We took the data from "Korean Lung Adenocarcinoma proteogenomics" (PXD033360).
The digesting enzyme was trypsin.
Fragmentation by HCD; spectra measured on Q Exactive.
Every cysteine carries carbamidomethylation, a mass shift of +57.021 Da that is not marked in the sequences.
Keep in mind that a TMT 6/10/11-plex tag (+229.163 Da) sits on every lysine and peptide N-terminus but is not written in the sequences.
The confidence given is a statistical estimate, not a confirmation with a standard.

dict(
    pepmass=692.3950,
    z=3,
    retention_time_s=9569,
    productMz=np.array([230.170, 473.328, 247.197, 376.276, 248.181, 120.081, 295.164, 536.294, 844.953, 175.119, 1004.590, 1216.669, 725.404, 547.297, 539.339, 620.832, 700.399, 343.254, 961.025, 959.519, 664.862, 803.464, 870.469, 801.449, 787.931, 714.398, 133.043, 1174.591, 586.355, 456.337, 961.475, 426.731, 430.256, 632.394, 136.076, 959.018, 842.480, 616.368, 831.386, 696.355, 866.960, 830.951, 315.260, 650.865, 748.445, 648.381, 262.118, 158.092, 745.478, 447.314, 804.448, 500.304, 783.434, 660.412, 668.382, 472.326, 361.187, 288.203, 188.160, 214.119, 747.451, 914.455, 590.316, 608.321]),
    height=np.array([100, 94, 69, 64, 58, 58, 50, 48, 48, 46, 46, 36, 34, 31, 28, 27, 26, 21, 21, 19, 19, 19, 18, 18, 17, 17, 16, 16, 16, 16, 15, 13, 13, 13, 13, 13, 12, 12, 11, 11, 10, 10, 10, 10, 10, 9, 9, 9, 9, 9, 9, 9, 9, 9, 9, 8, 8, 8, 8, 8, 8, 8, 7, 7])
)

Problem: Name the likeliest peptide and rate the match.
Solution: {"LICSRPDSGLVFNVLR": 0.99}

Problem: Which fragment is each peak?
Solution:
ion	m/z
immonium F	120.081
immonium C(cam)	133.043
y1-NH3	158.092
y1	175.119
whole tag	230.170
y2	288.203
a1	315.260
b1	343.254
internal-VFN	361.187
b5++	430.256
b2	456.337
b7++	536.294
b9++	608.321
b3	616.368
y5	648.381
b10++	664.862
b11++	714.398
y6	747.451
b12++	787.931
b5-NH3	842.480
b13++	844.953
y15++	866.960
y9	1004.590
y11	1216.669

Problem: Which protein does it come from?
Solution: Semaphorin-4D (SEMA4D, Q92854), residues 279 to 294.